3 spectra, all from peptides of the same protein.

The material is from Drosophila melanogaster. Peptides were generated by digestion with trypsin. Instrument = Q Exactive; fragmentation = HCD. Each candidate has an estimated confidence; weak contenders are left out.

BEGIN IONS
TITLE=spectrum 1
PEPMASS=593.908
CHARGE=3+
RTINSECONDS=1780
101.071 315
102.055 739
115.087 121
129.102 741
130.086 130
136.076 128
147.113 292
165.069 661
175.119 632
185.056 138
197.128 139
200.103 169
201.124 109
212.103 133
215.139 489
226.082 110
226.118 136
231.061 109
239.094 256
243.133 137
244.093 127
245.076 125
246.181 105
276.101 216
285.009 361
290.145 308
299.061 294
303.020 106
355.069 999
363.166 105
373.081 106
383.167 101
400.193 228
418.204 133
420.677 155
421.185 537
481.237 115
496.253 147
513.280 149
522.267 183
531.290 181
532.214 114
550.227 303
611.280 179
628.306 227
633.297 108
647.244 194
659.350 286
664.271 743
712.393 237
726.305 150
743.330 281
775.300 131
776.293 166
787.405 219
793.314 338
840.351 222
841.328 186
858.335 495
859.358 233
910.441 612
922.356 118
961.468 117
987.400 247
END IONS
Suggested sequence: QRDIDDDEENEMDR (0.99)
What each peak is:
y5	664.271
immonium E	102.055
y1	175.119
y3	421.185
y6	793.314
a1	101.071
y2	290.145
y4	550.227
b6	743.330
b8	987.400
b3	400.193
b5	628.306
b7-H2O	840.351
y5-NH3	647.244
b7-NH3	841.328
b5-NH3	611.280
y6-NH3	776.293
b7-H2O^2	420.677
b6-NH3	726.305
b4	513.280
b4-NH3	496.253
y6-H2O	775.300
y7	922.356
y4-H2O	532.214
b6-H2O^2	363.166
b3-NH3	383.167

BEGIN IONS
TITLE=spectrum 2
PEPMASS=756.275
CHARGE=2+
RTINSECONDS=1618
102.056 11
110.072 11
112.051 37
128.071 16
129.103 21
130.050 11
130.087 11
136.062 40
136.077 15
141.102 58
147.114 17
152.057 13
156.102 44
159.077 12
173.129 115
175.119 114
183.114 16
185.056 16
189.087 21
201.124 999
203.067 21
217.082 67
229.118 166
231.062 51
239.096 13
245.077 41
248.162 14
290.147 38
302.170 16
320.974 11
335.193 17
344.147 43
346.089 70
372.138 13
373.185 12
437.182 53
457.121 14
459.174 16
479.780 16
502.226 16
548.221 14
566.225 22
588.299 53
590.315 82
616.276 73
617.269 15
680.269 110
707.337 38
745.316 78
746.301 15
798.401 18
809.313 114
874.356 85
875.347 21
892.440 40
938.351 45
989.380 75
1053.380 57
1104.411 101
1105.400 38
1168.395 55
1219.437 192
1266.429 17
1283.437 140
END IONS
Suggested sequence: DIDDDEENEM(ox)DR (0.99)
What each peak is:
a2	201.124
y10-CH4SO	1219.437
b2	229.118
y10	1283.437
y6	809.313
y1	175.119
y5	680.269
y9-CH4SO	1104.411
y7-CH4SO	874.356
y6-CH4SO	745.316
y8-CH4SO	989.380
int DDD	346.089
int DE-CO	217.082
y8	1053.380
y3	437.182
int DD	231.062
y7	938.351
b3	344.147
int DE	245.077
y2	290.147
y4	566.225
int DD-CO	203.067
y4-CH4SO	502.226
b4	459.174
y4-H2O	548.221
y3-CH4SO	373.185
immonium E	102.056

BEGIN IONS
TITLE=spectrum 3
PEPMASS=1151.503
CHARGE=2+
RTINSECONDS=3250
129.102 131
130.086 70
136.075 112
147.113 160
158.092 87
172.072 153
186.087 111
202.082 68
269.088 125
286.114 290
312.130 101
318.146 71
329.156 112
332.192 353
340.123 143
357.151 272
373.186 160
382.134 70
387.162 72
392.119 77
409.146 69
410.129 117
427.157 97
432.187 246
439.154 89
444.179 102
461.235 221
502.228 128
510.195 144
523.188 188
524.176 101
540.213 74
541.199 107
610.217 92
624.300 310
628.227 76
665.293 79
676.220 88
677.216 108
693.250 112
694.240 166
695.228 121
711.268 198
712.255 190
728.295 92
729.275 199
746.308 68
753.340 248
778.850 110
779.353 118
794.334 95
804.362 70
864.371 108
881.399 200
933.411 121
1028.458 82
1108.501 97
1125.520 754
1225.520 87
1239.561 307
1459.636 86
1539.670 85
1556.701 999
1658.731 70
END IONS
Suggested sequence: GNNASNSTPGYNPFQEYEGQK (0.99)
What each peak is:
y13	1556.701
y9	1125.520
y3	332.192
y5	624.300
y10	1239.561
b3	286.114
b4	357.151
y6	753.340
int PGYN	432.187
y4	461.235
y7	881.399
b8-NH3	729.275
y1	147.113
int PFQ	373.186
b2	172.072
b4-NH3	340.123
y1-H2O	129.102
int PFQE	502.228
b3-NH3	269.088
y13^2+i	779.353
immonium Y	136.075
a4	329.156
int NA	186.087
y13^2	778.850
y7-NH3	864.371
b6-NH3	541.199
b5	444.179
b5-NH3	427.157
y9-NH3	1108.501
int PFQEYE	794.334
b8-H2O	728.295
int NA-CO	158.092
y12	1459.636
y13-NH3	1539.670
y8	1028.458
int PFQEY	665.293
b7-NH3	628.227
b6-H2O	540.213
int NNAS	387.162
int PGY	318.146
y1-NH3	130.086
b8	746.308
int SN	202.082

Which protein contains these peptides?
Ubiquitin carboxyl-terminal hydrolase 36 (scny, Q9VRP5).

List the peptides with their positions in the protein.
QRDIDDDEENEMDR (921-934), DIDDDEENEMDR (923-934), GNNASNSTPGYNPFQEYEGQK (947-967).

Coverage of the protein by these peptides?
covered=35; length=1038 residues; coverage=3%